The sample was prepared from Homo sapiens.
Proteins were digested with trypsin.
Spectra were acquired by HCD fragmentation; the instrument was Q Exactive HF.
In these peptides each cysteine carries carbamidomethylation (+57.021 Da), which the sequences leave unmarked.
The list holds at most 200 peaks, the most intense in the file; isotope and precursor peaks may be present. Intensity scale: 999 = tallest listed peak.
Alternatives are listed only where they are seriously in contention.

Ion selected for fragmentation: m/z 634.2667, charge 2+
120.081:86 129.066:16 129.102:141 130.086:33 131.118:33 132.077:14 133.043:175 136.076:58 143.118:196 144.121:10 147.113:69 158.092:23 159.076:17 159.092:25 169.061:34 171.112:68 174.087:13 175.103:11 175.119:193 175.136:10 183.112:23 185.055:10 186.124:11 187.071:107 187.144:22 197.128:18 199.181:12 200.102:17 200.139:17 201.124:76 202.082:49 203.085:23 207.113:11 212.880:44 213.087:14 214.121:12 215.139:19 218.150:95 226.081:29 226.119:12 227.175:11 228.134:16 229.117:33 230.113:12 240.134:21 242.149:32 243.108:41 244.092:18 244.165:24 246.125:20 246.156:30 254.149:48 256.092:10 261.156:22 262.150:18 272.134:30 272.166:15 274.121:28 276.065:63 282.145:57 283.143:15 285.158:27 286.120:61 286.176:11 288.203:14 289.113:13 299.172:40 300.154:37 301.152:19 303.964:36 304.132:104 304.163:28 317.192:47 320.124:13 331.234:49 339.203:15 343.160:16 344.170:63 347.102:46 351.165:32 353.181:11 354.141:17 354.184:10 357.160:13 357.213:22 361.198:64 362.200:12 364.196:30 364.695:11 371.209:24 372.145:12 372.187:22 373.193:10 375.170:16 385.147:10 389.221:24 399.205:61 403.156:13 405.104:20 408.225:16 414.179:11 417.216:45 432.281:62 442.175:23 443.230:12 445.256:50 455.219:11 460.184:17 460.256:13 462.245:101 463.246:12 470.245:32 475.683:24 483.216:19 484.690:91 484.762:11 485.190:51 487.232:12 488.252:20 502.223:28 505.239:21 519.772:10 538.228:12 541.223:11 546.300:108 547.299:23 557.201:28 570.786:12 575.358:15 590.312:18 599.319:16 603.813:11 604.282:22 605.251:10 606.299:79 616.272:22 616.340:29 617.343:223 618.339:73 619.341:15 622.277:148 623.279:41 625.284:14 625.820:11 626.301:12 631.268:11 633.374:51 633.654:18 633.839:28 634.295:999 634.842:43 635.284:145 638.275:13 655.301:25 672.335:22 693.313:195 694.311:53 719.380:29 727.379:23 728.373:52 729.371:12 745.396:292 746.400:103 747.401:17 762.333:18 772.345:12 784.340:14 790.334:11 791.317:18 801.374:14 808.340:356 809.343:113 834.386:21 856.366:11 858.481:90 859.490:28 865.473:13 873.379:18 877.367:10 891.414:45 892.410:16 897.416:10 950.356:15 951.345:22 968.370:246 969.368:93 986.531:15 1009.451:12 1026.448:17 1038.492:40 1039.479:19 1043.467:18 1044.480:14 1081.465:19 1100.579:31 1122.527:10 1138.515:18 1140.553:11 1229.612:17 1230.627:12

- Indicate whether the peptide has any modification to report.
  Yes, it bears deamidation on N5.

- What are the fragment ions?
  imm(C(cam)) 133.043, y1-17 158.092, a2 159.076, imm(W) 159.092, b2-18 169.061, y1 175.119, b2 187.071, b3-18 282.145, b3 300.154, y2-17 344.170, CN(+0.98)A internal 347.102, y2 361.198, y2 isotope 362.200, b4-18 442.175, b4 460.184, y3 462.245, y3 isotope 463.246, y7-18^2+ 475.683, y7^2+ 484.690, y7^2+ isotope 485.190, b5-18 557.201, y4-17 605.251, y4 622.277, y4 isotope 623.279, y5 693.313, y5 isotope 694.311, y6-18 790.334, y6-17 791.317, y6 808.340, y6 isotope 809.343, y7-18 950.356, y7-17 951.345, y7 968.370, y7 isotope 969.368

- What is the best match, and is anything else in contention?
  EGLCN(+0.98)ACTWR (99%)

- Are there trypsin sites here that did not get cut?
  Count: 0.

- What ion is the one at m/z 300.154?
  That's b3 at m/z 300.154, in other words the first 3 residues (EGL), charge 1+.